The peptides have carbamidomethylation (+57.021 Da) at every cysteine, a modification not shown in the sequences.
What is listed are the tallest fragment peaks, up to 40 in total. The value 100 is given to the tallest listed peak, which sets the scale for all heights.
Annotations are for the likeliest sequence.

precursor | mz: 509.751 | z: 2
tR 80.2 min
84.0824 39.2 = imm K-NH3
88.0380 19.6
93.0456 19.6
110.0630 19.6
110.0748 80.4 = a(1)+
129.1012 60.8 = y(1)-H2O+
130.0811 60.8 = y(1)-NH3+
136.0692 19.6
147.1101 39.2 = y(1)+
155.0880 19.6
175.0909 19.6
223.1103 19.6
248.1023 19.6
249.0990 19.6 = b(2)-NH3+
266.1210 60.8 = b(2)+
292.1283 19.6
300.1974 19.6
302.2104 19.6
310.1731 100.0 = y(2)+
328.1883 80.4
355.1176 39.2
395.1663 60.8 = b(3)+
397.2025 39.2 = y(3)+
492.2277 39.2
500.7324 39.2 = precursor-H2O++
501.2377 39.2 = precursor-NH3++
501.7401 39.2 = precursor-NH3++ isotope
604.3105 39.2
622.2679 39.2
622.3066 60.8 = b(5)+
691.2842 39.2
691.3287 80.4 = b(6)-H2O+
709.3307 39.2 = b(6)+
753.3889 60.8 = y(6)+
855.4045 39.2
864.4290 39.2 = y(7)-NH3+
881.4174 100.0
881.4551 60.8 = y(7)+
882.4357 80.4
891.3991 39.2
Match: HQENISYK, high
Modified residues: none | Calculated monoisotopic mass: 1017.4880 Da | Intensity explained: 58% | Backbone bonds with an ion: 6 of 7 | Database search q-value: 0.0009 | Neutral mass: 1017.487 Da | Order taken from the database: N4-I5

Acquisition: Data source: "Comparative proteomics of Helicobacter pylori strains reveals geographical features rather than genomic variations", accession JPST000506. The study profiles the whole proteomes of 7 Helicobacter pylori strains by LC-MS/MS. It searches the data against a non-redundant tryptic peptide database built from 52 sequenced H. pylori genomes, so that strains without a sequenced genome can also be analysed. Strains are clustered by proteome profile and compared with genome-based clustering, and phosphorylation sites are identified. Enzyme used for proteolysis: trypsin.